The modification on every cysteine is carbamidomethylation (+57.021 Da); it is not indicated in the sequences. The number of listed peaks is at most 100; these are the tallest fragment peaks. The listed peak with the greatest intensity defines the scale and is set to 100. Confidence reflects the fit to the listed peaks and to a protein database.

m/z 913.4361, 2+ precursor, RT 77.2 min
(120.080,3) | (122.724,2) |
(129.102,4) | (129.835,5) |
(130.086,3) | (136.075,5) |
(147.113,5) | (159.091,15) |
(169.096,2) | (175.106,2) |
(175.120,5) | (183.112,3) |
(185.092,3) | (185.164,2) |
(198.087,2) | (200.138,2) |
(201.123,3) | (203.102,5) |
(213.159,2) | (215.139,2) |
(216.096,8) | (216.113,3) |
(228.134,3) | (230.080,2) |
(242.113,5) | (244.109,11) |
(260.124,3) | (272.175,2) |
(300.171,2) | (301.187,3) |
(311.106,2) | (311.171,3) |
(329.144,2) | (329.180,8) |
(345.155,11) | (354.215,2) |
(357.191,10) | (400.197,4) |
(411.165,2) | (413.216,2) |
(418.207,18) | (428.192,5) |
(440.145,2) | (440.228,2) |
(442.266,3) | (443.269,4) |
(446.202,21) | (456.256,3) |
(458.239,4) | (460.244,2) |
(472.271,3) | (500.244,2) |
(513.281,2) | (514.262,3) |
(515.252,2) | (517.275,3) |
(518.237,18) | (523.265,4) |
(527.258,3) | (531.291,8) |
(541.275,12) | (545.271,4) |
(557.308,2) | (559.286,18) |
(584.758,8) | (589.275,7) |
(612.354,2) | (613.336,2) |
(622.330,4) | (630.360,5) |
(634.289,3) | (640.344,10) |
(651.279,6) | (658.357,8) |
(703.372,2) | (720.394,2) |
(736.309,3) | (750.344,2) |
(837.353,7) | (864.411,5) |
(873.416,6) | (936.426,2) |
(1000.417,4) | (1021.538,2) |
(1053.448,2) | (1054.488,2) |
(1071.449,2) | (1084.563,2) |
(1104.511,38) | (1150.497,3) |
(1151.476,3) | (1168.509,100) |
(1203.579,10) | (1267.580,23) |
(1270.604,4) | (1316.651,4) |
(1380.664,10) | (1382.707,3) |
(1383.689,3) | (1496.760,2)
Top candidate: TTGWIVPAYTM[+15.9949]APNCK
Conf.: very high
Mods: oxidation on M11; Chemical formula: C81H124N20O24S2; Monoisotopic mass: 1824.8539 Da; Explained intensity: 75%; Cleavages seen: 12 of 15; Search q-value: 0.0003
Peak labels: 147.113 y1; 518.237 y4; 589.275 y5; 736.309 y6; 837.353 y7; 1000.417 y8; 1071.449 y9; 1168.509 y10; 584.758 y10++; 1267.580 y11; 634.289 y11++; 1380.664 y12; 203.102 b2; 260.124 b3; 446.202 b4; 559.286 b5; 658.357 b6; 129.102 y1-H2O; 130.086 y1-NH3; 936.426 y8-CH4SO; 1053.448 y9-H2O; 1104.511 y10-CH4SO; 1150.497 y10-H2O; 1151.476 y10-NH3; 1203.579 y11-CH4SO; 185.092 b2-H2O; 242.113 b3-H2O; 428.192 b4-H2O; 541.275 b5-H2O; 640.344 b6-H2O; 175.106 a2; 418.207 a4; 531.291 a5; 630.360 a6; 169.096 int. PA; 185.164 int. IV-CO; 213.159 int. IV; 216.113 int. GW-CO; 244.109 int. GW; 272.175 int. WI-CO; 300.171 int. WI; 345.155 int. TGW; 357.191 int. GWI; 456.256 int. GWIV; 458.239 int. TGWI; 651.279 int. PAYTM[+15.9949]A; 136.075 Y immonium; 159.091 W immonium

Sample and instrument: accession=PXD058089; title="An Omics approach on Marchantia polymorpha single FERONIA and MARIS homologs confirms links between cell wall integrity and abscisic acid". Source organism: Marchantia polymorpha. Conditions of this sample: run type: fraction series; material: thallus with rhizoids; pooled conditions: Tak-1, Tak-2, Mpfer-1, Mpmri-1; extract: strong cation exchange fractionation; fraction: SCX fraction 5. Protease for the digest: trypsin. Fragmentation was carried out by HCD, with Q Exactive Plus as the instrument.